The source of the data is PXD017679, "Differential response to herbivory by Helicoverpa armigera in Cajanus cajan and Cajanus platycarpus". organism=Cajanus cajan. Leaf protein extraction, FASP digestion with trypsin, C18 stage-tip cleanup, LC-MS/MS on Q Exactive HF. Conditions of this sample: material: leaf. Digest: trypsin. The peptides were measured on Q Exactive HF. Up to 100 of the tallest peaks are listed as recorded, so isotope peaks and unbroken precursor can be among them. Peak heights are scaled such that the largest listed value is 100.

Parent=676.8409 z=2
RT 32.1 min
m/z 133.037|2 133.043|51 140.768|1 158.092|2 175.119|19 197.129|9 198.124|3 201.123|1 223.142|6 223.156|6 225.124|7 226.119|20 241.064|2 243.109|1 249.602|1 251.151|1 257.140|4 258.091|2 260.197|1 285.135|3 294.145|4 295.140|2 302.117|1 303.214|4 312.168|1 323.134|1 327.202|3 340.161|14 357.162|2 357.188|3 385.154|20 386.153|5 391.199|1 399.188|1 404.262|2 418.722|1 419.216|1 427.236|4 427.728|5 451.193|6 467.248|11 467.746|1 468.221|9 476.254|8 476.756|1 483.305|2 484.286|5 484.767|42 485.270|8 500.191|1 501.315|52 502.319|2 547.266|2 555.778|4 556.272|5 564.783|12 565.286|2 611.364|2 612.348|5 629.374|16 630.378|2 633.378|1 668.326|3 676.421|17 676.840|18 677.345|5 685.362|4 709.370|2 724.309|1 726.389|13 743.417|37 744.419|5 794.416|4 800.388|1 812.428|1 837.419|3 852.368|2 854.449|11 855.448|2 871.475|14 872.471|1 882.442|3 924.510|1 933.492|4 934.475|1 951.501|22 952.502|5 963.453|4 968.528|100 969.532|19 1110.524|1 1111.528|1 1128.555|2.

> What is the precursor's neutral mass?
1351.667 Da = 2 × (m/z − 1.00728).

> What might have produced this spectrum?
[Gln->pyro-Glu]-QIC[Carbamidomethyl]PQNQPTKR 99%

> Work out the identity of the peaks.
| m/z | ion |
|---|---|
| 175.119 | y1 |
| 303.214 | y2 |
| 404.262 | y3 |
| 501.315 | y4 |
| 629.374 | y5 |
| 743.417 | y6 |
| 871.475 | y7 |
| 968.528 | y8 |
| 484.767 | y8^2+ |
| 1128.555 | y9 |
| 564.783 | y9^2+ |
| 225.124 | b2 |
| 385.154 | b3 |
| 724.309 | b6 |
| 852.368 | b7 |
| 158.092 | y1-NH3 |
| 483.305 | y4-H2O |
| 484.286 | y4-NH3 |
| 611.364 | y5-H2O |
| 612.348 | y5-NH3 |
| 726.389 | y6-NH3 |
| 854.449 | y7-NH3 |
| 427.236 | y7-H2O^2+ |
| 427.728 | y7-NH3^2+ |
| 951.501 | y8-NH3 |
| 476.254 | y8-NH3^2+ |
| 555.778 | y9-H2O^2+ |
| 556.272 | y9-NH3^2+ |
| 197.129 | a2 |
| 357.162 | a3 |
| 668.326 | precursor-NH3^2+ |
| 676.840 | precursor^2+ |
| 198.124 | int(PQ-CO) |
| 226.119 | int(PQ) |
| 243.109 | int(QN) |
| 258.091 | int(C[Carbamidomethyl]P) |
| 327.202 | int(PTK) |
| 340.161 | int(PQN) |
| 386.153 | int(C[Carbamidomethyl]PQ) |
| 468.221 | int(PQNQ) |
| 500.191 | int(C[Carbamidomethyl]PQN) |
| 133.043 | imm C(cam) |
| 476.756 | y8-NH3^2+ isotope |
| 485.270 | y8^2+ isotope |
| 502.319 | y4 isotope |
| 565.286 | y9^2+ isotope |
| 630.378 | y5 isotope |
| 677.345 | precursor^2+ isotope |
| 744.419 | y6 isotope |
| 855.448 | y7-NH3 isotope |
| 872.471 | y7 isotope |
| 952.502 | y8-NH3 isotope |
| 969.532 | y8 isotope |

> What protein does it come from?
peroxidase (KK1_022958, A0A151T0N8), residues 160 to 170.

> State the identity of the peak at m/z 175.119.
What appears at m/z 175.119 is y1, namely the last residue (R), charge 1+.